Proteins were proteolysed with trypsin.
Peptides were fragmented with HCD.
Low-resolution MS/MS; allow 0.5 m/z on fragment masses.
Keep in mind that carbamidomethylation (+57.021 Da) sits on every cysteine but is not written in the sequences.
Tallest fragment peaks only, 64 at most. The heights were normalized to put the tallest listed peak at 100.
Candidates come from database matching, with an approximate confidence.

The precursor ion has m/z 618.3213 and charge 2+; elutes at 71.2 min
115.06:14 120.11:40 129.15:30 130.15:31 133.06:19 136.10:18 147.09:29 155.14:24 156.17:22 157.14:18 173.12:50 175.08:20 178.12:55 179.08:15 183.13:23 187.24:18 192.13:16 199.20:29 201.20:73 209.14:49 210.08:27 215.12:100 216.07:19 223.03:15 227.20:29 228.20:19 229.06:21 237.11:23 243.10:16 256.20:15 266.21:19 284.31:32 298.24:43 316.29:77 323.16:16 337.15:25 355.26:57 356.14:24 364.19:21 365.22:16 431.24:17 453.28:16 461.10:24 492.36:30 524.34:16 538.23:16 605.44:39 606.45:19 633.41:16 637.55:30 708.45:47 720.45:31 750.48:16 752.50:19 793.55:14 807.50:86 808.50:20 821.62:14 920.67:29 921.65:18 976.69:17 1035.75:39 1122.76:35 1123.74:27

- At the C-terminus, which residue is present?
  Lysine, K.

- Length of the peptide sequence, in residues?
  11 residues in total.

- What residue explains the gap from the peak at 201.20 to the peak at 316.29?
  With a residue mass of 115.03, aspartate (D) matches the gap of 115.09.

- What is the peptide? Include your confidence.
    LSDLSDLHAHK	99%

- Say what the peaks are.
  129.15 y1-H2O; 130.15 y1-NH3; 147.09 y1; 173.12 a2; 183.13 b2-H2O; 201.20 b2; 266.21 y2-H2O; 284.31 y2; 298.24 b3-H2O; 316.29 b3; 355.26 y3; 461.10 y8^2+; 492.36 y4; 605.44 y5; 606.45 y5 isotope; 720.45 y6; 807.50 y7; 808.50 y7 isotope; 920.67 y8; 921.65 y8 isotope; 1035.75 y9; 1122.76 y10; 1123.74 y10 isotope

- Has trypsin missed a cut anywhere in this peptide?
  None were missed.